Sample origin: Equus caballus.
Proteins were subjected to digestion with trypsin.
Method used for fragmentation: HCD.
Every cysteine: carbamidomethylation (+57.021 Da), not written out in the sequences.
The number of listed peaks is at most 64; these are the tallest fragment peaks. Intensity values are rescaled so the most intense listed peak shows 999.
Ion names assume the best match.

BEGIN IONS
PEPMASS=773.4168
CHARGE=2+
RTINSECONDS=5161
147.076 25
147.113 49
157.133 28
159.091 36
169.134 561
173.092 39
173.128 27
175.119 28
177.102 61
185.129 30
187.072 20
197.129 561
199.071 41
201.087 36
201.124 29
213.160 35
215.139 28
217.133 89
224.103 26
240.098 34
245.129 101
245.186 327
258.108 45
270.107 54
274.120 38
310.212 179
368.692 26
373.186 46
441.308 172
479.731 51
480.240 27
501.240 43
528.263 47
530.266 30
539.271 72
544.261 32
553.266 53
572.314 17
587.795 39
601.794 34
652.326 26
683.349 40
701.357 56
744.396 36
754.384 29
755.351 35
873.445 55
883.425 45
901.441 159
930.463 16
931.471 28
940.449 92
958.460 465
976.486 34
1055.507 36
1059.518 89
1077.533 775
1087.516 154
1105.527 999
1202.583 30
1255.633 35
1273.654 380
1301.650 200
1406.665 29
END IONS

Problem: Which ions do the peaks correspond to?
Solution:
169.134  int(PV-CO)
173.092  int(TA)
173.128  int(VT-CO)
187.072  int(EG)
197.129  int(PV)
201.087  int(AE)
201.124  int(VT)
213.160  int(VL)
217.133  int(FP-CO)
240.098  b2-H2O
245.129  int(FP)
245.186  y2
258.108  b2
310.212  int(PVL)
441.308  y4
479.731  b9++
501.240  b4
544.261  b10-H2O++
553.266  b10++
601.794  b11++
683.349  b6-H2O
701.357  b6
754.384  b7-H2O
873.445  a8
883.425  b8-H2O
901.441  b8
930.463  a9
940.449  b9-H2O
958.460  b9
1077.533  a10
1087.516  b10-H2O
1105.527  b10
1202.583  b11
1273.654  a12
1301.650  b12

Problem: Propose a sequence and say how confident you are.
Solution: {"EQSRVTAEGFPVLL": 0.99}

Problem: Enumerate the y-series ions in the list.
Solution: y2 and y4.

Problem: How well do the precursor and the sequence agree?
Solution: Computed m/z 773.4172, giving -0.5 ppm error.

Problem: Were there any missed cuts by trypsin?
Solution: n = 1; after R4.

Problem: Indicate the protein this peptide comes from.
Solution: Beta-hexosaminidase (HEXB, F6VE62), residues 413 to 426.